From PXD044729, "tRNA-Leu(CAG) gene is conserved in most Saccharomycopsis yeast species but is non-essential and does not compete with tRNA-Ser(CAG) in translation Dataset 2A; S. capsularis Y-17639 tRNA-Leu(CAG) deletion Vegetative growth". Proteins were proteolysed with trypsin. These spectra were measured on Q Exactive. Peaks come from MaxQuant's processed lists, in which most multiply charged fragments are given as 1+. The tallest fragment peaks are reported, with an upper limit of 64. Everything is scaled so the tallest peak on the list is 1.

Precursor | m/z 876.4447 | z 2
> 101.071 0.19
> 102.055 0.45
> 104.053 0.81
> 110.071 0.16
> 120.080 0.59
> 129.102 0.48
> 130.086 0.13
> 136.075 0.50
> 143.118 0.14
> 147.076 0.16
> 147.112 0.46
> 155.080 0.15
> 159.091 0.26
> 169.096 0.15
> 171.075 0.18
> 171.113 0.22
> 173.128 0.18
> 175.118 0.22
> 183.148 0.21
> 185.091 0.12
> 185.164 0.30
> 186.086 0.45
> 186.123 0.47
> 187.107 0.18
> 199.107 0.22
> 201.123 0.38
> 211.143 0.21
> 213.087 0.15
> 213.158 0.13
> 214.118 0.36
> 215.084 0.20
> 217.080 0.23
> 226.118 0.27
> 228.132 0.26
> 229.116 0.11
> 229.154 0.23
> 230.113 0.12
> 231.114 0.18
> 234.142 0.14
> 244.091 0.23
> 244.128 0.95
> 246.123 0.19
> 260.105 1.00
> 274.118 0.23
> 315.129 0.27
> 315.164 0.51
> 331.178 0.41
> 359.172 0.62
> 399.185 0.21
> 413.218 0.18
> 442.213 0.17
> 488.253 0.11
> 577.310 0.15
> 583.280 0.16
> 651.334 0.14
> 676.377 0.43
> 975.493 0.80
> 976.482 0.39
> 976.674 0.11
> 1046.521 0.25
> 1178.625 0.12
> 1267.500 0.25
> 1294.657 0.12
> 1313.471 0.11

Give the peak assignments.
147.11 = y_1+ +K, 577.31 = y_5+, 676.38 = y_6+ +V, 975.49 = y_9+ +PSN[+0.9840], 488.25 = y_9++, 1046.52 = y_10+ +A, 1294.66 = y_12+ +TF, 260.11 = b_3+ +AGM, 359.17 = b_4+ +V, 129.10 = y_1-H2O+, 130.09 = y_1-NH3+, 229.15 = y_2-NH3+, 101.07 = a_2+, 331.18 = a_4+, 399.19 = internal PSN[+0.9840]V, 102.06 = imm E, 104.05 = imm M, 120.08 = imm F

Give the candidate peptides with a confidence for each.
AGMVVTFAPSN[+0.9840]VTTEVK (98%)

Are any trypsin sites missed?
Missed cleavages: none.

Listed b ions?
b3 and b4.